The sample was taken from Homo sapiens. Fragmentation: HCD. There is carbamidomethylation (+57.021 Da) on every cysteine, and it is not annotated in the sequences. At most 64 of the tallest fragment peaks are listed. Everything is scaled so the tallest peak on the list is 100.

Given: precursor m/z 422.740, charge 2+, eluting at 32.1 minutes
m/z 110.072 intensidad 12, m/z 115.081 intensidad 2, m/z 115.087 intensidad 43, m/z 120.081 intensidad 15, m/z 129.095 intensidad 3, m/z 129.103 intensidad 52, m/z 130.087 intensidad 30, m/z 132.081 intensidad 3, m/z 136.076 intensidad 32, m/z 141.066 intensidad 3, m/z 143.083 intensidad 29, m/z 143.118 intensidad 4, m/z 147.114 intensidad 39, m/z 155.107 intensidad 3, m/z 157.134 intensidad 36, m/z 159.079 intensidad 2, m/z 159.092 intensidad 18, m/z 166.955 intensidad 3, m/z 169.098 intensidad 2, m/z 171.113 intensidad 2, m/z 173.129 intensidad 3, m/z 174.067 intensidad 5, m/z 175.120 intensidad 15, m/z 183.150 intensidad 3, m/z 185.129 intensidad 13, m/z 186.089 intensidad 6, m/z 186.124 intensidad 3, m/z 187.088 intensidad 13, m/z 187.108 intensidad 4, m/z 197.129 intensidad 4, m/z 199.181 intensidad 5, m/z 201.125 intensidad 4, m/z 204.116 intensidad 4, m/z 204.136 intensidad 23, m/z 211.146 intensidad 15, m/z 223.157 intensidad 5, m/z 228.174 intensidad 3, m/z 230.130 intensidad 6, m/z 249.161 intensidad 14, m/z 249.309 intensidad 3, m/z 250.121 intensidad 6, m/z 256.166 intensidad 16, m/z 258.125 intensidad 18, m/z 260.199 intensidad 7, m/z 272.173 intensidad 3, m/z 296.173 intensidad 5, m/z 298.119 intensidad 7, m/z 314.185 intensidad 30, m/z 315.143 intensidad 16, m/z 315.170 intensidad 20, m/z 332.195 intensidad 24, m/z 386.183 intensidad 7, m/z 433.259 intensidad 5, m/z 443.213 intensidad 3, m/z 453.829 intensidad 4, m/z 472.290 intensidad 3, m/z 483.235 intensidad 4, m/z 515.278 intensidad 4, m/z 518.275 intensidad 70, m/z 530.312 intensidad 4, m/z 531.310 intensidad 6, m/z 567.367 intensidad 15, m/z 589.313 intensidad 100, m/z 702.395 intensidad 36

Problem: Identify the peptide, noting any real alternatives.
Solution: AAIAWQGK
P(correct): 99%
Alternative assignments: n/a

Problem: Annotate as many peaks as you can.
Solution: y1 (147.114), y2 (204.136), y3 (332.195), y4 (518.275), y5 (589.313), y6 (702.395), b2 (143.083), b3 (256.166), y1-H2O (129.103), y1-NH3 (130.087), y2-H2O (186.124), y2-NH3 (187.108), y3-H2O (314.185), y3-NH3 (315.170), a2 (115.087), a3 (228.174), internal AI-CO (157.134), internal AI (185.129), internal QG (186.089), internal AW-CO (230.130), internal AW (258.125), internal AWQ (386.183), W immonium (159.092)